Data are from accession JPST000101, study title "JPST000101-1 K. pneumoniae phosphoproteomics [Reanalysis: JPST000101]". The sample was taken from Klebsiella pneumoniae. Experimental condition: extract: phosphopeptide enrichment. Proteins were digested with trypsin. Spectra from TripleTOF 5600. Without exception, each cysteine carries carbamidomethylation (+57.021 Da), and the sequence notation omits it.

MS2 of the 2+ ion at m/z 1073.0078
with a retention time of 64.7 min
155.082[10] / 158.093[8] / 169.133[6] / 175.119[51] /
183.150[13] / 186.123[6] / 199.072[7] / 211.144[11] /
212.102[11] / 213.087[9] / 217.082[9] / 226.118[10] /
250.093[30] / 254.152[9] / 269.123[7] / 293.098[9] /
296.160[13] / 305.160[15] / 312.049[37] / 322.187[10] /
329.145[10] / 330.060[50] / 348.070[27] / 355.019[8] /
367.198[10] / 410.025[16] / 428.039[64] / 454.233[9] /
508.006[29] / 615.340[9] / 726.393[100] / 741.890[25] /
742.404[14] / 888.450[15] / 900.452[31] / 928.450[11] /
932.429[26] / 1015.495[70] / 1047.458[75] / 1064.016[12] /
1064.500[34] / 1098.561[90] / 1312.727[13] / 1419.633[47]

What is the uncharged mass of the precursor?
Applying (m/z − 1.00728) × 2 yields 2144.001 Da.

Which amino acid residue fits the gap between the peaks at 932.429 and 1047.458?
The observed gap, 115.029, agrees with the residue mass of aspartate (D), 115.027.

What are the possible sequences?
DTETSERLDGLSDAFSVFR - 99%

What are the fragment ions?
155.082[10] unknown / 158.093[8] y(1)-NH3 / 169.133[6] unknown / 175.119[51] y(1) /
183.150[13] unknown / 186.123[6] unknown / 199.072[7] b(2)-H2O / 211.144[11] unknown /
212.102[11] unknown / 213.087[9] unknown / 217.082[9] b(2) / 226.118[10] unknown /
250.093[30] unknown / 254.152[9] unknown / 269.123[7] unknown / 293.098[9] unknown /
296.160[13] unknown / 305.160[15] y(2)-NH3 / 312.049[37] unknown / 322.187[10] y(2) /
329.145[10] unknown / 330.060[50] unknown / 348.070[27] unknown / 355.019[8] unknown /
367.198[10] unknown / 410.025[16] unknown / 428.039[64] unknown / 454.233[9] unknown /
508.006[29] unknown / 615.340[9] unknown / 726.393[100] y(6) / 741.890[25] y(13) 2+ /
742.404[14] unknown / 888.450[15] unknown / 900.452[31] y(16) 2+ / 928.450[11] y(8) /
932.429[26] b(8) / 1015.495[70] y(18) 2+ / 1047.458[75] b(9) / 1064.016[12] unknown /
1064.500[34] precursor-NH3 2+ / 1098.561[90] y(10) / 1312.727[13] unknown / 1419.633[47] b(13)